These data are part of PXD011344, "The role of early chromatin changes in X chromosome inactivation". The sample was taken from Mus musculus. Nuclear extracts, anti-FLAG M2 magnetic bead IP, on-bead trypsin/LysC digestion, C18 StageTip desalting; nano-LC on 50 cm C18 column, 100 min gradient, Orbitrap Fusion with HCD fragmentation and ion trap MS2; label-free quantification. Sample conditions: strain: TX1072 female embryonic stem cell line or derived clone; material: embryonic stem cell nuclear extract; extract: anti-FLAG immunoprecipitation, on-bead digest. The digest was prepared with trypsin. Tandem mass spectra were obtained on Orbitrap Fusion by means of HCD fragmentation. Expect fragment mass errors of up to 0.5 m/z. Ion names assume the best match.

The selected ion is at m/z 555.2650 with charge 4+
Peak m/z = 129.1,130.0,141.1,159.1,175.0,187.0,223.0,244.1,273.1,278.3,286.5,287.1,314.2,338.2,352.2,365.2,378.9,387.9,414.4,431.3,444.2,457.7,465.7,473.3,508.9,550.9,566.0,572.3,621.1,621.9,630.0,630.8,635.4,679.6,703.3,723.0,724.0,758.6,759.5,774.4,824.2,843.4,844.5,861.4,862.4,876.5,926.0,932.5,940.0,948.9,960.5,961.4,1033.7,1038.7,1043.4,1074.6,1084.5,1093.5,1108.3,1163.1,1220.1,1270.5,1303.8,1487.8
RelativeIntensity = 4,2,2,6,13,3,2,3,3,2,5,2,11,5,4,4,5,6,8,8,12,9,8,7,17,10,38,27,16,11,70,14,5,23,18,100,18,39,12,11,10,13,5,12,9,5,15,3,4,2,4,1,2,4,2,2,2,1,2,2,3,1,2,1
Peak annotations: 175.0 y1 | 244.1 b2 | 273.1 y2-NH3 | 352.2 b6++ | 387.9 b7++ | 431.3 b8++ | 444.2 b4 | 473.3 y8++ | 508.9 y9++ | 550.9 p-H2O++++ | 566.0 y10++ | 572.3 b5 | 630.0 y11++ | 635.4 y17+++ | 679.6 y12++ | 703.3 b6 | 723.0 y13++ | 758.6 y14++ | 774.4 b7 | 824.2 y15++ | 843.4 b8-H2O | 844.5 b8-H2O iso1 | 861.4 b8 | 932.5 a9 | 960.5 b9 | 961.4 b9 iso1
Likeliest peptide: SRAEQMASVQNAQRENAGDR
Probability: 0.99
Mods: none; Chemical formula: C85H144N34O34S; Monoisotopic mass: 2217.0305 Da; Precursor mass error: +0.2 ppm; Explained intensity: 69%; Residues whose order the peaks leave open: S1-R2, Q13-D19